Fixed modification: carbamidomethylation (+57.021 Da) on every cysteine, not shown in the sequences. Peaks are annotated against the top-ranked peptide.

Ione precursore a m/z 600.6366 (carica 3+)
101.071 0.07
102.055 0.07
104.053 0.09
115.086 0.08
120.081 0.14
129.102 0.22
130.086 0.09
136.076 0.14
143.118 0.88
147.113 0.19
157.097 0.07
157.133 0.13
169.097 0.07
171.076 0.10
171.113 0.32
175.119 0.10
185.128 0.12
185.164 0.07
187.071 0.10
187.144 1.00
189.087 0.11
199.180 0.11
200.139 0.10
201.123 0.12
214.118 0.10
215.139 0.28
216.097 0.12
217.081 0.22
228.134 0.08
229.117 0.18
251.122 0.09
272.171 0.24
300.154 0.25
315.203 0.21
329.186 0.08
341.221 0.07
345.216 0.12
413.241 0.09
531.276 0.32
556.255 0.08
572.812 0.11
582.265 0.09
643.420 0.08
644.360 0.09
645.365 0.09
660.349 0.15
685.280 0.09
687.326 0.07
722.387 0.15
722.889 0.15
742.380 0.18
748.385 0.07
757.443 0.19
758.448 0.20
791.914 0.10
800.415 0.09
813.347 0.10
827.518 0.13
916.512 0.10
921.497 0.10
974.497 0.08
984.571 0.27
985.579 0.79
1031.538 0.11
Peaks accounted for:
  101.071 a1
  102.055 imm(E)
  104.053 imm(M)
  120.081 imm(F)
  129.102 y1-H2O
  130.086 y1-NH3
  136.076 imm(Y)
  147.113 y1
  200.139 a2
  228.134 b2
  341.221 b3
  645.365 y5
Rank 1: QVINDYFM[Oxidation]KLQQEK [weak]; TDVYENLHAAGVVDPAK with an M+1 precursor [very weak]
The evidence is split between these peptides.
Precursor neutral mass: 1798.888 Da
Probably mixed in: TIGGIIIPDTAK (2+, m/z 599.86): b2 215.139, y5 531.276, y6 644.360, y7 757.443, y10 984.571

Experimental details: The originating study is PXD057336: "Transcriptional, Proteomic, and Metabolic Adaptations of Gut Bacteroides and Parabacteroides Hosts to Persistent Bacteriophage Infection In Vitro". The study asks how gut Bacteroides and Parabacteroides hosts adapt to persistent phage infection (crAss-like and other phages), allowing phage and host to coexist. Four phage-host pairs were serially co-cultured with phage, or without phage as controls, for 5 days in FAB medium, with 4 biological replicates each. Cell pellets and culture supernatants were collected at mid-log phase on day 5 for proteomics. The proteins were cleaved with trypsin. Acquired on Orbitrap Exploris 480 with HCD.